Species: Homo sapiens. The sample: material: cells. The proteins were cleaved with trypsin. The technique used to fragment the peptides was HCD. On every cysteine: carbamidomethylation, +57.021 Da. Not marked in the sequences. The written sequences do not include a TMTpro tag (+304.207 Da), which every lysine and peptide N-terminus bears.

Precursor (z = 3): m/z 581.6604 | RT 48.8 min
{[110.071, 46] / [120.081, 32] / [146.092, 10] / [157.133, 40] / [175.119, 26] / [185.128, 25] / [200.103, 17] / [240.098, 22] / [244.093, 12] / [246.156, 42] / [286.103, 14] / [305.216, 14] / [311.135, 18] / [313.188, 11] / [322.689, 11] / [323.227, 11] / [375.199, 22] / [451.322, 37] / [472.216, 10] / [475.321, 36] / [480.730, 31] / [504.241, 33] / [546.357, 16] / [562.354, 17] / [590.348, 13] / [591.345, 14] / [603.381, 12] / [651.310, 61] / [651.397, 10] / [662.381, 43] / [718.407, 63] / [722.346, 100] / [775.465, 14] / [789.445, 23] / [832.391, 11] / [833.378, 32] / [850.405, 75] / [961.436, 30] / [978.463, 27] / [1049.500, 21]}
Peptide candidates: {"GGATALMDAAEK": "90%"}
Calculated monoisotopic mass: 1741.9530 Da
Precursor mass error: +3.7 ppm
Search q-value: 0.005
From protein: 2-5A-dependent ribonuclease (RNASEL, Q05823)
Protein positions: 167-178
Protein's organism: Homo sapiens
Order not fixed by the main ion series: G1-T4, M7-A9, A10-E11
Matched peaks:
451.322: y1
651.397: y3
591.345: b4
662.381: b5
775.465: b6
562.354: y2-H2O
305.216: cleaved tag